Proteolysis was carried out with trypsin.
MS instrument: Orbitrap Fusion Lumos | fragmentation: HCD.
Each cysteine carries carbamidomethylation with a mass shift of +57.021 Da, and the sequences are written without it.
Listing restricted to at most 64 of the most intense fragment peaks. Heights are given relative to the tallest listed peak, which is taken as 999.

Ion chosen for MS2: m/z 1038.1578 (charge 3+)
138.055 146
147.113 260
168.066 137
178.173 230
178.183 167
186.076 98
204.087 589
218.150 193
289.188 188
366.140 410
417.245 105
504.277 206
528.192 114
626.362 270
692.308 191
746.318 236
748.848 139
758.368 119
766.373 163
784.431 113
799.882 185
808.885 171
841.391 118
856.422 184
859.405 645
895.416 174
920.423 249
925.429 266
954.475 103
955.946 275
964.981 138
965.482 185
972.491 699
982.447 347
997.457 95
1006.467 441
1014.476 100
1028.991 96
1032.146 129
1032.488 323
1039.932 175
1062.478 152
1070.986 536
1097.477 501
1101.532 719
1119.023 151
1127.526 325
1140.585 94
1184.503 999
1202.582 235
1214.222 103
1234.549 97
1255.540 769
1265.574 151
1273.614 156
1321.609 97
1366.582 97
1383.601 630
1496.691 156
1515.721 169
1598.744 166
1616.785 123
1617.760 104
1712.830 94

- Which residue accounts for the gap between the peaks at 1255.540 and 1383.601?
  The spacing of 128.061 matches glutamine (Q), whose residue mass is 128.059.

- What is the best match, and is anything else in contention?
  - ALESSEELLETANQTLQASDSEDFSQAAK [0.99]

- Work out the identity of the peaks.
  y1 (147.113), y2 (218.150), y3 (289.188), y4 (417.245), y5 (504.277), y13 2+ (692.308), b7 (746.318), y14 2+ (748.848), y7 (766.373), b8-H2O (841.391), b8 (859.405), y8 (895.416), y17 2+ (920.423), b9-H2O (954.475), y18 2+ (955.946), b9 (972.491), y9 (982.447), y19-H2O 2+ (997.457), y19 2+ (1006.467), y28 3+ (1014.476), precursor-H2O 3+ (1032.146), precursor-NH3 3+ (1032.488), y20-NH3 2+ (1062.478), y20 2+ (1070.986), y10 (1097.477), b10 (1101.532), y21-NH3 2+ (1119.023), y21 2+ (1127.526), y11 (1184.503), b11 (1202.582), y12 (1255.540), b12 (1273.614), y13-NH3 (1366.582), y13 (1383.601), y14 (1496.691), b14 (1515.721), b15-H2O (1598.744), b16-NH3 (1712.830)